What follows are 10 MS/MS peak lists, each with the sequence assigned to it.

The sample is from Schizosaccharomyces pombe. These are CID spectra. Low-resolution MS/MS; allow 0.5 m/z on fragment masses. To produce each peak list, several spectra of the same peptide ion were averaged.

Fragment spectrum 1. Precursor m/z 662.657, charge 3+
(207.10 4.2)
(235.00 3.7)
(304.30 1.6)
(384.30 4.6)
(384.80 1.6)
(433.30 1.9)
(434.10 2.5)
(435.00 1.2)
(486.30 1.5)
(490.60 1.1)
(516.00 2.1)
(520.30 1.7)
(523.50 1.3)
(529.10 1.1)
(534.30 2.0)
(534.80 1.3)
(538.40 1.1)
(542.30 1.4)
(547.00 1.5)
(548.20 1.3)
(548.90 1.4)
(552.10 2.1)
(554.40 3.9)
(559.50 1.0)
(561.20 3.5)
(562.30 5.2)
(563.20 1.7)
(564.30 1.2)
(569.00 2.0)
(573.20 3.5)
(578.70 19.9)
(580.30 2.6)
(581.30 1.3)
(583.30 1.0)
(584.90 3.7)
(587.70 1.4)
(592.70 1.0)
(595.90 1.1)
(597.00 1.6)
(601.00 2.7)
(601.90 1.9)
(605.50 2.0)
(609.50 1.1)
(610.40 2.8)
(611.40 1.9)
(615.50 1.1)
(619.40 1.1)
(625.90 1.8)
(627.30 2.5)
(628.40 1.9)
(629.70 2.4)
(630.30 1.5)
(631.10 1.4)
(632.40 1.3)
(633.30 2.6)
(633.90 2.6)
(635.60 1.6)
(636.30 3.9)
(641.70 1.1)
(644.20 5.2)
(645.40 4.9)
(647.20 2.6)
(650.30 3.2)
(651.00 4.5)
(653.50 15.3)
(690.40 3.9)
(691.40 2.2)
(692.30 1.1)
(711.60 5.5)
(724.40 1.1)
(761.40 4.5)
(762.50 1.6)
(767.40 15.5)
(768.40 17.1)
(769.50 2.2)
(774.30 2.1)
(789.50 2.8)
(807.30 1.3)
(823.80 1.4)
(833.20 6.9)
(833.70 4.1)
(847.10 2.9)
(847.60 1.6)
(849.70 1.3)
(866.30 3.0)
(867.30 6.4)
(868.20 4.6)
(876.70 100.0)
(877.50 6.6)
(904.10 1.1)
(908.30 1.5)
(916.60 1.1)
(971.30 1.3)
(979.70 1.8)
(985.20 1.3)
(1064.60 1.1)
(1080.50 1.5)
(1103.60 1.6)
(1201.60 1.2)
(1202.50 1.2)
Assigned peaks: y15^2 = 876.70, y15-18^3 = 578.70, y13^2 = 768.40, y6 = 767.40, y14^2 = 833.20, y12^2 = 711.60, y6^2 = 384.30, b7-17 = 761.40, a2 = 207.10, b2 = 235.00, y7 = 866.30, b11^2 = 610.40, b6-17 = 647.20, b7-17 13C = 762.50
Ranking:
- SFSENVNQTLVPQHEEK [0.99]
Formula: C85H132N24O31; Protein's organism: Schizosaccharomyces pombe

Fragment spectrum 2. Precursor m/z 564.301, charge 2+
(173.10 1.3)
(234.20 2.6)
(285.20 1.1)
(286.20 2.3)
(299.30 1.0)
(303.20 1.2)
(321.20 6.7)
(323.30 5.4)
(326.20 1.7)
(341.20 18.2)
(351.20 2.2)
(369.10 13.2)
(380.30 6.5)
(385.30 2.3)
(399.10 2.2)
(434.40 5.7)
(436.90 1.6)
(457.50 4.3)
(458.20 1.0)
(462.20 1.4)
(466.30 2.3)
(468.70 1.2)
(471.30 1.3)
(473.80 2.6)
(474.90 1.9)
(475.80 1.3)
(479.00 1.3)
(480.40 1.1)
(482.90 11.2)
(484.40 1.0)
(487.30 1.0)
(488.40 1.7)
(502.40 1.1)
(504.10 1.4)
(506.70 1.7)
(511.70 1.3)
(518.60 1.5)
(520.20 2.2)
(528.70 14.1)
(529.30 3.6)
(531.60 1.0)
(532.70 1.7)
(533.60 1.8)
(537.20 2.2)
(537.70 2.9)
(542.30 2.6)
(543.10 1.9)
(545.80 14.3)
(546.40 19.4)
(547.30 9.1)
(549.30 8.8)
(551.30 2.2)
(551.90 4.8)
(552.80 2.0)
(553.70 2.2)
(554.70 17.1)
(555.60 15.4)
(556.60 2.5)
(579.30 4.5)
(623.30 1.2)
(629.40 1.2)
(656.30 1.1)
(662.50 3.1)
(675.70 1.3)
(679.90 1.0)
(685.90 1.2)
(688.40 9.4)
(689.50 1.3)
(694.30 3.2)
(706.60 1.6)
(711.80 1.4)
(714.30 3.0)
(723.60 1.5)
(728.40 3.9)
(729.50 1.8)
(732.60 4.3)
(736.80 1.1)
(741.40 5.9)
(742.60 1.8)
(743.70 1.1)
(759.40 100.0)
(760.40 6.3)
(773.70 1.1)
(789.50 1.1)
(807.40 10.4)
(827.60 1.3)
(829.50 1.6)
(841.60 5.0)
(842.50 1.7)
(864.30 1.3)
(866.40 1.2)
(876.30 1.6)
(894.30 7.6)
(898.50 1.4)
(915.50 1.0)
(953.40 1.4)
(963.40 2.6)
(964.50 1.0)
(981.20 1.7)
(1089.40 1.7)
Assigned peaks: y7 = 759.40, a4 = 341.20, b4 = 369.10, b8 = 807.40, y5 = 549.30, b9 = 894.30, y3 = 321.20, y7^2 = 380.30, y7 13C = 760.40, y7-18 = 741.40, b6 = 579.30, b7 = 694.30, y6 = 662.50, y2 = 234.20, b10-18 = 963.40, b5 = 466.30, b4-18 = 351.20, a6 = 551.30, y7-18 13C = 742.60
Ranking:
- Q[Gln->pyro-Glu]GSLPLDLSSK [0.99]
Formula: C49H82N12O18; Protein's organism: Schizosaccharomyces pombe

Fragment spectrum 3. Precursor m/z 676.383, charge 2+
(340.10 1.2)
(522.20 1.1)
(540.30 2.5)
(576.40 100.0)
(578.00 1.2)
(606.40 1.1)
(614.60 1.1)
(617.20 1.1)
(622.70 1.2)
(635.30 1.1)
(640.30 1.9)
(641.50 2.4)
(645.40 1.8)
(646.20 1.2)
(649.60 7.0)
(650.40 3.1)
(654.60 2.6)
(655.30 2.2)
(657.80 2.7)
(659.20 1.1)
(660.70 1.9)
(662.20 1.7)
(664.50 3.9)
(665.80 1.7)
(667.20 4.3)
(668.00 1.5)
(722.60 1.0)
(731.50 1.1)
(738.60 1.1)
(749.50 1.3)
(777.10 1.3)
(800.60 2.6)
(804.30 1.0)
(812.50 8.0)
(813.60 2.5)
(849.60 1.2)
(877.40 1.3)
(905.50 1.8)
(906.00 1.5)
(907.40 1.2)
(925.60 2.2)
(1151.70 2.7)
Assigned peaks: y10^2 = 576.40, y7 = 812.50, y10 = 1151.70, y7 13C = 813.60, b5 = 540.30, y8 = 925.60
Ranking:
- SIPELPNLEALR [0.90]
Formula: C60H102N16O19; Protein's organism: Schizosaccharomyces pombe

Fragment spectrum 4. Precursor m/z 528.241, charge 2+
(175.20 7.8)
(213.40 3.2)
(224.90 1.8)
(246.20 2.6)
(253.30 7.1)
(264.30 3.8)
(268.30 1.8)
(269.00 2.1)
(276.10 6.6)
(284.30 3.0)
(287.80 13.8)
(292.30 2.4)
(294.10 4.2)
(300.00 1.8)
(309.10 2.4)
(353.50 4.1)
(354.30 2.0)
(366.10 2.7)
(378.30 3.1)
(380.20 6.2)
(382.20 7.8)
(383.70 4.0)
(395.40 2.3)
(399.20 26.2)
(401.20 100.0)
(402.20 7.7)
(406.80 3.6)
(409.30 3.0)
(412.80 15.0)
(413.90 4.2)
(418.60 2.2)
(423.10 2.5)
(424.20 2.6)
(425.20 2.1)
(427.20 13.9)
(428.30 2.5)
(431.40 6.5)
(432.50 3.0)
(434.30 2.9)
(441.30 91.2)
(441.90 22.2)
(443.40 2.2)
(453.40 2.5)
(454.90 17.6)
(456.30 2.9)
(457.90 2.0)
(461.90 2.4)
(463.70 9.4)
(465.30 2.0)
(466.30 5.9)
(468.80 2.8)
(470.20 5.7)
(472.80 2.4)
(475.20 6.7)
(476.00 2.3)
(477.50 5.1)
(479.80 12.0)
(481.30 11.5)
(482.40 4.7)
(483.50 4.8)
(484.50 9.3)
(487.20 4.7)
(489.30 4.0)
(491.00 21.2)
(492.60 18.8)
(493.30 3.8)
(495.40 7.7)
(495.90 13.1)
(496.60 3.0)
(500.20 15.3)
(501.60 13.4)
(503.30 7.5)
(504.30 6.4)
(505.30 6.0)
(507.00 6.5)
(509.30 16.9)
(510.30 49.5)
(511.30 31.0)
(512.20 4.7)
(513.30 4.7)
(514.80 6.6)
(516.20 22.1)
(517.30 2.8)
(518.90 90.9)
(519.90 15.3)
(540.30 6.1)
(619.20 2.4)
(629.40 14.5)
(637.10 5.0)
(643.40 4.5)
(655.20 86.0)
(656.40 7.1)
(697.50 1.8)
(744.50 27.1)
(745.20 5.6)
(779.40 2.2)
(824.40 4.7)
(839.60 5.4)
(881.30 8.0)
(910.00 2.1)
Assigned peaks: y3 = 401.20, y7^2 or b8^2 = 441.30, prec-18^2 = 518.90, b6 = 655.20, y6 = 744.50, a4 = 399.20, y4 = 516.20, y5 = 629.40, b4 = 427.20, b8 or y7 = 881.30, y3 13C = 402.20, b5 = 540.30, b3-18 = 294.10, y4 13C = 517.30, b4 13C = 428.30
Ranking:
- SSHDIDPER [0.99]
Formula: C42H66N14O18; Protein's organism: Schizosaccharomyces pombe

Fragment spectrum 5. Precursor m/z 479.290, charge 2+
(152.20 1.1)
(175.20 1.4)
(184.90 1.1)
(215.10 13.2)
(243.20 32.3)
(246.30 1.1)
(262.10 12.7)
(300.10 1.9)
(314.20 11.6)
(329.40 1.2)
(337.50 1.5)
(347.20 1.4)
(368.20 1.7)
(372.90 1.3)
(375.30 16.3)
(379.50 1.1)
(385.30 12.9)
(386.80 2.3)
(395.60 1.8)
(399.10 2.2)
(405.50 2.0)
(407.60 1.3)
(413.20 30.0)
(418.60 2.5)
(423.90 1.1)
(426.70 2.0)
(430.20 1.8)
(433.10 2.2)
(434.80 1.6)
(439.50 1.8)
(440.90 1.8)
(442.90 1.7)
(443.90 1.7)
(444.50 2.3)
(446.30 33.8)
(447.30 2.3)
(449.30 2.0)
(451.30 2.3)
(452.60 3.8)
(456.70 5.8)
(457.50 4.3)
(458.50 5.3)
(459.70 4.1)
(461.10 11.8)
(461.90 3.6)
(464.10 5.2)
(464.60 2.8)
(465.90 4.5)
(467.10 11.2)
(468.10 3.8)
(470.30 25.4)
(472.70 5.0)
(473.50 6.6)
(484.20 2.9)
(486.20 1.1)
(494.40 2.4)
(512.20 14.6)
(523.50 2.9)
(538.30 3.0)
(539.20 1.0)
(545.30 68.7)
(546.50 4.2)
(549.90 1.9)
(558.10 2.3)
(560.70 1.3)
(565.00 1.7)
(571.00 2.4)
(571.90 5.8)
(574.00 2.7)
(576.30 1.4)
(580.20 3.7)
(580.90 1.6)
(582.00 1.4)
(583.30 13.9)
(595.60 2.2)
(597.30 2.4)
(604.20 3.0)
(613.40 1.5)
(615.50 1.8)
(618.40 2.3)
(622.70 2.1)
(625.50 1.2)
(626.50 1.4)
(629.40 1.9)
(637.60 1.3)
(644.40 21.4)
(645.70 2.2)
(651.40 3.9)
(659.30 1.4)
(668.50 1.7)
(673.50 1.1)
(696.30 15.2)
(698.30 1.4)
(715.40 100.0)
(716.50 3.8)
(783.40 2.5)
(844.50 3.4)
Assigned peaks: y7 = 715.40, y5 = 545.30, y4 = 446.30, b2 = 243.20, b4 = 413.20, prec-18^2 = 470.30, y6 = 644.40, y3 = 375.30, b7 = 696.30, b5 = 512.20, b6 = 583.30, a2 = 215.10, y2 = 262.10, b3 = 314.20, y7 13C = 716.50, y8 = 844.50, b8 = 783.40, y4 13C = 447.30
Ranking:
- LEAVVALSR [0.99]
Formula: C42H76N12O13; Protein's organism: Schizosaccharomyces pombe

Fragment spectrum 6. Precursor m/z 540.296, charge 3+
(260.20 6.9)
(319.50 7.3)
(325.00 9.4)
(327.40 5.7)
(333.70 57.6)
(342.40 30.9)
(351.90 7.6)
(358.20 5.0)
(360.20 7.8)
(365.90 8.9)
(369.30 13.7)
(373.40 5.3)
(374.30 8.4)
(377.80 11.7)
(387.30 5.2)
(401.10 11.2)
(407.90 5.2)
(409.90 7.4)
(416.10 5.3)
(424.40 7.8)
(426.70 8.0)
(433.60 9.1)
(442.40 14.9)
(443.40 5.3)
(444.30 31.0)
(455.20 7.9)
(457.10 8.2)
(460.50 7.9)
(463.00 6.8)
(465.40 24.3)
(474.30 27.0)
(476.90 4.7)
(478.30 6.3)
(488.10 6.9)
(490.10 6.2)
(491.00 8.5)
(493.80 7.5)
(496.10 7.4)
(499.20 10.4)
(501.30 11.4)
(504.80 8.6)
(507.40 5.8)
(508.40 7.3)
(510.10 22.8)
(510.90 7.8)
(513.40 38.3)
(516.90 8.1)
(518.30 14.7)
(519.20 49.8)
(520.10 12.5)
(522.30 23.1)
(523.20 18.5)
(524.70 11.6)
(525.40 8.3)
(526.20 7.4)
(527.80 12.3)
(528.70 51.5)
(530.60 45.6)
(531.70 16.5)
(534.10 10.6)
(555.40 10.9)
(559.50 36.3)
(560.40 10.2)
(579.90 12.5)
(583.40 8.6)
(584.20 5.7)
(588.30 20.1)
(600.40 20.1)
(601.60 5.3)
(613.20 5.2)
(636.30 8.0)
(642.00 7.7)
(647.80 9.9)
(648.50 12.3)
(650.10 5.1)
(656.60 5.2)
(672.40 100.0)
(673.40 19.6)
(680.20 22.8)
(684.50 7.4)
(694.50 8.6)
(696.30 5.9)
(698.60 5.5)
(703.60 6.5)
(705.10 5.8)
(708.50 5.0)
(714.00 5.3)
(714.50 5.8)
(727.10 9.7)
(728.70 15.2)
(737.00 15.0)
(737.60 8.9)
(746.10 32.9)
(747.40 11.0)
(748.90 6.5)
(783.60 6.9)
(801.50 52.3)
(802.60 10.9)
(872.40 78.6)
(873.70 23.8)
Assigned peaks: y6 = 672.40, y8 = 872.40, y7 = 801.50, b9^2 = 530.60, y5 or y10^2 = 559.50, y13^2 = 746.10, y4 = 444.30, b8^2 = 474.30, b10^2 = 588.30, b5 = 600.40, y6 13C = 673.40, b13^2 or y13-18^2 = 737.00, b4 = 501.30, b6 = 747.40, y7 13C = 802.60, b6^2 = 374.30, y2 = 260.20, b5 13C = 601.60
Ranking:
- KKDEVM[Oxidation]AELDALIK [0.99]
Formula: C70H123N17O24S; Protein's organism: Schizosaccharomyces pombe

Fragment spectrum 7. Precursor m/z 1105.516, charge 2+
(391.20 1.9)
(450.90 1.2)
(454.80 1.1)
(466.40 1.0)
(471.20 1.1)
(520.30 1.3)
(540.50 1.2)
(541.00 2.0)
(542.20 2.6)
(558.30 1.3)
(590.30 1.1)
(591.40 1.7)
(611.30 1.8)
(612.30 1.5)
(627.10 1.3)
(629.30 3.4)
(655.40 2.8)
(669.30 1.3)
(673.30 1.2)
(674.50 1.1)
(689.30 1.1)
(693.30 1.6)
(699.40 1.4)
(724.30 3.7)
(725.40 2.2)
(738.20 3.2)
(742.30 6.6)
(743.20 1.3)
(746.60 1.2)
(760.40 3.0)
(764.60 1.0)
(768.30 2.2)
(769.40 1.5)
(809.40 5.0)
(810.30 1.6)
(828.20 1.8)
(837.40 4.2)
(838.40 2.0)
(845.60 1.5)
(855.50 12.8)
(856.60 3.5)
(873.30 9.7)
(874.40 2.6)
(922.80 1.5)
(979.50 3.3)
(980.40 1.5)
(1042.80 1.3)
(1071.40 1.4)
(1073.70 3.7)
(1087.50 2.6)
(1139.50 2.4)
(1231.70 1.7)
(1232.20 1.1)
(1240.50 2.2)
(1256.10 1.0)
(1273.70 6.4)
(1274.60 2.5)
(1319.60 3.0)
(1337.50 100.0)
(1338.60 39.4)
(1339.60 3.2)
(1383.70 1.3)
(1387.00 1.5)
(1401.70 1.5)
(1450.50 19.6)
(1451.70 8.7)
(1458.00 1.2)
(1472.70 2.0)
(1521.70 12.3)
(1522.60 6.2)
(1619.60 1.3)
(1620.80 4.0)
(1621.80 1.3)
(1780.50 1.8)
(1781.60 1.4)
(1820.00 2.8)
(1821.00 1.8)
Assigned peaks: y12 = 1337.50, y12 13C = 1338.60, y13 = 1450.50, b9-18 = 855.50, y14 = 1521.70, b9 = 873.30, y13 13C = 1451.70, b8-18 = 742.30, y14 13C = 1522.60, y7 = 809.40, y15 = 1620.80, b9-18 13C = 856.60, y9 = 979.50, y6 = 738.20, b8 = 760.40, y12-18 = 1319.60, b18 = 1820.00, b9 13C = 874.40, y10 = 1139.50, y11 = 1240.50, b15 = 1472.70, b18 13C = 1821.00, y7 13C = 810.30, y9 13C = 980.40, b8-18 13C = 743.20, y15 13C = 1621.80
Ranking:
- LSSAAC[Carbamidomethyl]VALPTC[Carbamidomethyl]GLAM[Oxidation]AESER [0.99]
Formula: C89H152N26O33S3; Protein's organism: Schizosaccharomyces pombe

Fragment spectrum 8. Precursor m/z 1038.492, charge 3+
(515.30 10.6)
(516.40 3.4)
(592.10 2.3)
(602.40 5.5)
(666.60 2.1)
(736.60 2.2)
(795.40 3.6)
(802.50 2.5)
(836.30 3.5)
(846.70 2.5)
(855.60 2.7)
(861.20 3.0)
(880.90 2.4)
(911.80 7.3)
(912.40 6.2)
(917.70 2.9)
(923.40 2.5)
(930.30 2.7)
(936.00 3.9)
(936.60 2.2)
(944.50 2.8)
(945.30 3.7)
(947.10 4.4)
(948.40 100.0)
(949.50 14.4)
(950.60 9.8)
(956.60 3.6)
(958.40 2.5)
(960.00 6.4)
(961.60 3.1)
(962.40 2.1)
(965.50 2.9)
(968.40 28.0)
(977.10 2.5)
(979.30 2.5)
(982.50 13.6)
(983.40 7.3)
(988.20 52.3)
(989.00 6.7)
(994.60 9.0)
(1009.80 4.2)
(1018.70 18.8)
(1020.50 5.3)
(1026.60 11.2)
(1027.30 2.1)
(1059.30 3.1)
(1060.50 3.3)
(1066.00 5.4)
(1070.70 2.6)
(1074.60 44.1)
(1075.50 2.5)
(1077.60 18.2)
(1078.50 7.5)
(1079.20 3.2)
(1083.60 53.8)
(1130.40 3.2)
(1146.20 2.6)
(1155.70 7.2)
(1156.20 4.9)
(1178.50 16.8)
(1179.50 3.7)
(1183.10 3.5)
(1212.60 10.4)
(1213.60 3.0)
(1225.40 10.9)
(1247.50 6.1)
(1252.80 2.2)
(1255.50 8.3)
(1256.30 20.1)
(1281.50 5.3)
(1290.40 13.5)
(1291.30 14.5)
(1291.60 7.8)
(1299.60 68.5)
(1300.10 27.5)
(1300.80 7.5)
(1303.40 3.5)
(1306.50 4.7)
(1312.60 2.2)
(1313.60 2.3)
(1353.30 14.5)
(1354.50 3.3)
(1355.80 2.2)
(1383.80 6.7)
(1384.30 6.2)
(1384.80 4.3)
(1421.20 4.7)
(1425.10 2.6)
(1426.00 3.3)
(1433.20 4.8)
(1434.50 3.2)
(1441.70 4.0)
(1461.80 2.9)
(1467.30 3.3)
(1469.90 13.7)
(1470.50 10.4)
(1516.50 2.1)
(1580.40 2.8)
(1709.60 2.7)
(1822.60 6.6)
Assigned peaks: y8 = 948.40, b19^2 = 1083.60, b19-18^2 = 1074.60, b17^2 = 968.40, y18^2 or b18^2 = 1018.70, y9 = 1077.60, y10 = 1178.50, y11 = 1291.30, b12 = 1353.30, y8 13C = 949.50, b26^2 = 1469.90, b10 = 1225.40, b16 = 1822.60, y10 13C = 1179.50, b7 = 836.30, b12 13C = 1354.50, b15 = 1709.60, y15^2 = 880.90, b5 = 592.10
Ranking:
- NVNYTDEEIM[Oxidation]GANLELLTEPDAYDLVR [0.99]
Formula: C134H209N33O50S; Protein's organism: Schizosaccharomyces pombe

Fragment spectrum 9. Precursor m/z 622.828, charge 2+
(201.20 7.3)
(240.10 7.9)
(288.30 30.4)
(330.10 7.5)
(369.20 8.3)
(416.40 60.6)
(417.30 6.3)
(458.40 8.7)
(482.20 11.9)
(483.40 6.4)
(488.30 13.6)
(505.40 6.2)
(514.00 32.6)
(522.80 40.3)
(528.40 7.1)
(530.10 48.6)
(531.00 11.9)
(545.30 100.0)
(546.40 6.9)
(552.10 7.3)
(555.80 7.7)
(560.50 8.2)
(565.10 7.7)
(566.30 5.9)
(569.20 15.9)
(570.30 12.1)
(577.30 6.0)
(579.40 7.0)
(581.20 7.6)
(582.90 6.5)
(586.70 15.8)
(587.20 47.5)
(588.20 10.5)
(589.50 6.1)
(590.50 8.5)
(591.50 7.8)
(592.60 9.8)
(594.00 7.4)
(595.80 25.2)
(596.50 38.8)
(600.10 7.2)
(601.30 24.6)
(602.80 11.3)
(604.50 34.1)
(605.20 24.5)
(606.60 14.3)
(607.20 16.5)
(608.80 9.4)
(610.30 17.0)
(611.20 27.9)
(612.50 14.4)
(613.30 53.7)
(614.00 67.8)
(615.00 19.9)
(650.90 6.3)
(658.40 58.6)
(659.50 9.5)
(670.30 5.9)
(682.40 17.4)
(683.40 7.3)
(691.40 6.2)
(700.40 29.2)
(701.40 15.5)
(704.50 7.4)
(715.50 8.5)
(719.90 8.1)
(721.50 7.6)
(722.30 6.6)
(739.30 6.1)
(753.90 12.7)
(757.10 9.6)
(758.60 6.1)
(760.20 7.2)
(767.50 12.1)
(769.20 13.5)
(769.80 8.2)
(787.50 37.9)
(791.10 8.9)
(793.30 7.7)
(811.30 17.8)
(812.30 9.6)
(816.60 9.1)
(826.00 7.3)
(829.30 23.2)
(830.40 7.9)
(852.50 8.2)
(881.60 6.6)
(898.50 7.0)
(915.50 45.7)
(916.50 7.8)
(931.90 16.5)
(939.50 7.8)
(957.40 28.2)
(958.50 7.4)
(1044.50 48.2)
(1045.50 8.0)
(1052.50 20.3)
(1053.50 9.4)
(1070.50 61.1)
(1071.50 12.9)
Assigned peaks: y4 = 545.30, prec-18^2 = 614.00, b9 = 1070.50, y3 = 416.40, y5 = 658.40, y8 = 1044.50, b5 = 587.20, y7 = 915.50, y8^2 = 522.80, y6 = 787.50, y2 = 288.30, b6 = 700.40, b8 = 957.40, b7 = 829.30, b9-18 = 1052.50, b7-18 = 811.30, b6-18 = 682.40, b5-18 = 569.20, b6 13C = 701.40, b9 13C = 1071.50, b5 13C = 588.20, b7-18 13C = 812.30, y5 13C = 659.50, b4 or y7^2 = 458.40, y8 13C = 1045.50, b7 13C = 830.40, y7 13C = 916.50, b8-18 = 939.50, b3 = 330.10, b8 13C = 958.50, b2 = 201.20, y9^2 = 579.40, y7-17 = 898.50, y4 13C = 546.40, y3 13C = 417.30
Ranking:
- SIEQELEQLR [0.99]
Formula: C52H89N15O20; Protein's organism: Schizosaccharomyces pombe

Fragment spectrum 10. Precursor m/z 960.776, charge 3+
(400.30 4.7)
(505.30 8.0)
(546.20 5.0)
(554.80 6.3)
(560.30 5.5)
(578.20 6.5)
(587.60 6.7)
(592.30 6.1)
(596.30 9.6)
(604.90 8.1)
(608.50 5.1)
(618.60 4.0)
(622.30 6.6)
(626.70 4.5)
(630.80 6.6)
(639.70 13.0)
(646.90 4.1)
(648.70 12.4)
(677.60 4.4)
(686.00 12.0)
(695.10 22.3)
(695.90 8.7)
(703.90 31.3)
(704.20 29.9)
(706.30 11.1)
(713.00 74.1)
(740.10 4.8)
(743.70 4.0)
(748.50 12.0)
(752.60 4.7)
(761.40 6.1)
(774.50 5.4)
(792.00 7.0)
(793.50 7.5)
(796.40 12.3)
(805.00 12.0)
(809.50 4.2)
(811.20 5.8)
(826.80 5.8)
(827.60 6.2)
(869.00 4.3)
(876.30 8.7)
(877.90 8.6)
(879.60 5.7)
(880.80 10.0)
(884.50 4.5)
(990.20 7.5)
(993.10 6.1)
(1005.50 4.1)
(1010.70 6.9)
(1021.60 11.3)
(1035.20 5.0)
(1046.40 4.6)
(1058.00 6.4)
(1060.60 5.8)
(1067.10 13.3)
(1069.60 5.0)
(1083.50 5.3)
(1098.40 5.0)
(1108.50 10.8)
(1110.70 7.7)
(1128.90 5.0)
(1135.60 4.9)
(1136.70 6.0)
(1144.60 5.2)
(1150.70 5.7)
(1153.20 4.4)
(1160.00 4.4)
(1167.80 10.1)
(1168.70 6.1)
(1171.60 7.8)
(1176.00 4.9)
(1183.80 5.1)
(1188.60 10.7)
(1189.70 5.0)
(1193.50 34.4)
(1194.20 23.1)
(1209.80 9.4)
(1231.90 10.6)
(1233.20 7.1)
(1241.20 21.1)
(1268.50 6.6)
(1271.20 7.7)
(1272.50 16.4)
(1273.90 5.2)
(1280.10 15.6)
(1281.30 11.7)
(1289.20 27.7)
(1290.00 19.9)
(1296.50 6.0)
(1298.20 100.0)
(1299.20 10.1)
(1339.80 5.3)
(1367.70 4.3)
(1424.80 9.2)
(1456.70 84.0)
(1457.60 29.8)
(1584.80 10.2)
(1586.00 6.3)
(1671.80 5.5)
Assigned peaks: b24^2 = 1298.20, y14 = 1456.70, b13^2 = 713.00, b13-18^2 = 703.90, y14 13C = 1457.60, b24-18^2 = 1289.20, b23^2 = 1241.20, y12 = 1272.50, b20^2 = 1067.10, b12^2 = 648.70, b15^2 = 805.00, y7 = 748.50, b9 = 1021.60, b6 = 706.30, b10 = 1108.50, y15 = 1584.80, b22^2 = 1167.80, b13 = 1424.80, b4 = 505.30, b21^2 = 1110.70, b7 = 793.50, y15 13C = 1586.00, b5 = 592.30, b14^2 = 761.40, b12 = 1296.50, y16 = 1671.80, y4 = 400.30
Ranking:
- RGQYSNSNNSTSQPSPNAELSNFNPVA [0.99]
Formula: C119H182N38O46; Protein's organism: Schizosaccharomyces pombe